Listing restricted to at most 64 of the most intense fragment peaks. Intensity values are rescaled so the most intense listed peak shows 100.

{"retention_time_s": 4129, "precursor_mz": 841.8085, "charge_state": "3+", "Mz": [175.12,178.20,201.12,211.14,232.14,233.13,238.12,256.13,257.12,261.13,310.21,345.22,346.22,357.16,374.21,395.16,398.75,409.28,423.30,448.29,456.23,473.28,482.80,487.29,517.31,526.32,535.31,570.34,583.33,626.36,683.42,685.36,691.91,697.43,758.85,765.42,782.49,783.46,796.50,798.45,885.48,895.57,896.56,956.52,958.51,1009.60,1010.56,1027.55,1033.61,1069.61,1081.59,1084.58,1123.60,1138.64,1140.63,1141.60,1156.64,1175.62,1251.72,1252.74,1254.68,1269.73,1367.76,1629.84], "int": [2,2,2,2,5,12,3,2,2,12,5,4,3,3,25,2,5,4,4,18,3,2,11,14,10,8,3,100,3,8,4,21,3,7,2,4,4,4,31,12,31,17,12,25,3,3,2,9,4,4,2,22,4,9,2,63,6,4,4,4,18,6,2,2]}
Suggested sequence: M(ox)IILPLVVC(pam)SLIGGAASLDPGALGR, probability 90%
PTMs: oxidation on M1 and propionamide on C9 | Chemical formula: C112H195N29O32S2 | Calculated monoisotopic mass: 2522.3964 Da | Error: +2.9 ppm | Intensity explained: 79% | Backbone bonds with an ion: 21 of 24 | Protein's organism: Homo sapiens | Neutral mass: 2522.404 Da | Residues whose order the peaks leave open: M1-I2, P5-L6, G21-A22
Annotated peaks: y1 175.12 | internal-SL 201.12 | internal-LP 211.14 | y2 232.14 | a2 233.13 | internal-GGAA 257.12 | b2 261.13 | b3-CH4SO 310.21 | y3 345.22 | a3 346.22 | b3 374.21 | internal-PLVV 409.28 | b4-CH4SO 423.30 | y5 473.28 | b4 487.29 | y6 570.34 | internal-PLVVC(pam) 583.33 | y7 685.36 | b6 697.43 | b7 796.50 | y8 798.45 | y9 885.48 | b8 895.57 | y10 956.52 | y11 1027.55 | b9 1069.61 | y12 1084.58 | y13-H2O 1123.60 | b10-H2O 1138.64 | y13 1141.60 | b10 1156.64 | b11-H2O 1251.72 | b11-H2O 13C 1252.74 | y14 1254.68 | b11 1269.73 | y15 1367.76

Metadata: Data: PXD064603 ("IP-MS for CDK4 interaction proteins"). This one is from Homo sapiens. Experimental condition: strain: HEK-293T; material: cells; genotype: Flag empty vector; treatment: anti-Flag immunoprecipitation; time: 48 h after transfection; extract: Flag M2-agarose pull-down, SDS-PAGE. Protein cleavage by trypsin. Tandem mass spectra were obtained on Orbitrap Fusion Lumos by means of HCD fragmentation.